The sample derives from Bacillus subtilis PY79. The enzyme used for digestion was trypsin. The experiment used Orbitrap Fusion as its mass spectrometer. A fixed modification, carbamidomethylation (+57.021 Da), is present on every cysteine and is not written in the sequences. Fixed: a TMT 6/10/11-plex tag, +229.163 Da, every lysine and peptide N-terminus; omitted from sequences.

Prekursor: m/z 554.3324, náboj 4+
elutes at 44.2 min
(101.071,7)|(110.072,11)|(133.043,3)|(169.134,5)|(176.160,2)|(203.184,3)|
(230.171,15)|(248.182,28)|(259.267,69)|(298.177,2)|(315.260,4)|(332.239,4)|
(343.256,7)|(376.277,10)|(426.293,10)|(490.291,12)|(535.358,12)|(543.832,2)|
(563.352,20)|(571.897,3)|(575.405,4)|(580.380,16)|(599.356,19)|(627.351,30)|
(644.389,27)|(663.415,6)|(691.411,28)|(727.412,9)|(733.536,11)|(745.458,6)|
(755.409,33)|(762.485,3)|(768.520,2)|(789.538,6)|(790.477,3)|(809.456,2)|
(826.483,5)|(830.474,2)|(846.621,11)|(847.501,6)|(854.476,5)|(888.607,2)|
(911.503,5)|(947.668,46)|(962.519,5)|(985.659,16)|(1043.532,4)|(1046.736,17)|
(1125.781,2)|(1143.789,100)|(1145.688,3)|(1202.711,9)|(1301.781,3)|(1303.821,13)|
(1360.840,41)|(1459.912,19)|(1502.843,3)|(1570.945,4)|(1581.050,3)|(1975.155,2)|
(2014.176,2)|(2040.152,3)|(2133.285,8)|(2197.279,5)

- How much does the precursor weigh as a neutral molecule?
  Using (m/z − 1.00728) × 4, the mass is 2213.300 Da.

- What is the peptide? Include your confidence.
  1. LM[Oxidation]HQVGCPVTIKK - 99%

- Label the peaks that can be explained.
  m/z 101.071: imm Q
m/z 110.072: imm H
m/z 133.043: imm C(cam)
m/z 230.171: cleaved tag
m/z 298.177: internal-PVT
m/z 315.260: a1
m/z 343.256: b1
m/z 376.277: y1
m/z 426.293: b2-CH4SO
m/z 490.291: b2
m/z 563.352: b3-CH4SO
m/z 599.356: a3
m/z 627.351: b3
m/z 691.411: b4-CH4SO
m/z 727.412: a4
m/z 733.536: y2
m/z 755.409: b4
m/z 768.520: internal-PVTIK
m/z 790.477: b5-CH4SO
m/z 826.483: a5
m/z 846.621: y3
m/z 847.501: b6-CH4SO
m/z 854.476: b5
m/z 911.503: b6
m/z 947.668: y4
m/z 1046.736: y5
m/z 1125.781: y6-H2O
m/z 1143.789: y6
m/z 1303.821: y7
m/z 1360.840: y8
m/z 1459.912: y9
m/z 1570.945: y10-NH3